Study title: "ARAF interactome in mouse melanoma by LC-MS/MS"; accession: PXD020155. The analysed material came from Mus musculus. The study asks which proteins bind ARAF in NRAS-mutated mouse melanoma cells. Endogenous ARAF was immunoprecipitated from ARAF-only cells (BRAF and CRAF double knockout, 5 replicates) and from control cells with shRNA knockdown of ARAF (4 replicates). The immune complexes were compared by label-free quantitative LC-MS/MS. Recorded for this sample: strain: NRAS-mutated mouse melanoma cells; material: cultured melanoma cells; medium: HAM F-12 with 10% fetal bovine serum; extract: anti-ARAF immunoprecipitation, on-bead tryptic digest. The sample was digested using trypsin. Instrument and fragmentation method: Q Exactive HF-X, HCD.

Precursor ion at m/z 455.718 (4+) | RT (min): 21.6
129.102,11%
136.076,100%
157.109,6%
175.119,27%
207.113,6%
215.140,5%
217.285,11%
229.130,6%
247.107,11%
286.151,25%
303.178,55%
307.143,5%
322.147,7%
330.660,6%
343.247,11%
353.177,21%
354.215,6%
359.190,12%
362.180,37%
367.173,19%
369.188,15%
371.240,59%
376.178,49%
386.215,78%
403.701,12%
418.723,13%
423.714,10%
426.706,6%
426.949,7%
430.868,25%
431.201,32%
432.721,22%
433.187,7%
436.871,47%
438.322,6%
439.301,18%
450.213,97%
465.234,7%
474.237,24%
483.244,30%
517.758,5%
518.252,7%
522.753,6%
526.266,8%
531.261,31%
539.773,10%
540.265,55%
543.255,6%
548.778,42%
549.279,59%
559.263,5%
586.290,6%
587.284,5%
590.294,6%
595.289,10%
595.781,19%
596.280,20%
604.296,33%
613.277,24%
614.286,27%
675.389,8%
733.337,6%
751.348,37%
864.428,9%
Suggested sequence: EERQAHLTNQYM(+15.99)QR
Certainty: 0.99
PTMs: oxidation on M12
Elemental formula: C74H118N26O26S
Matched intensity: 64%
Backbone bonds with an ion: 10 of 13
Protein match: Polyadenylate-binding protein 1 (Pabpc1, P29341)
Organism: Mus musculus
Order not fixed by the main ion series: E1-Q4
Annotated peaks:
m/z 175.12: y1
m/z 303.18: y2
m/z 450.21: y3
m/z 613.28: y4
m/z 307.14: y4^2
m/z 543.26: b4
m/z 614.29: b5
m/z 751.35: b6
m/z 376.18: b6^2
m/z 864.43: b7
m/z 432.72: b7^2
m/z 483.24: b8^2
m/z 540.27: b9^2
m/z 604.30: b10^2
m/z 157.11: y1-H2O
m/z 286.15: y2-NH3
m/z 386.22: y3-CH4SO
m/z 433.19: y3-NH3
m/z 549.28: y4-CH4SO
m/z 596.28: b5-H2O
m/z 733.34: b6-H2O
m/z 367.17: b6-H2O^2
m/z 423.71: b7-H2O^2
m/z 474.24: b8-H2O^2
m/z 531.26: b9-H2O^2
m/z 595.29: b10-H2O^2
m/z 595.78: b10-NH3^2
m/z 215.14: int(LT)
m/z 136.08: imm(Y)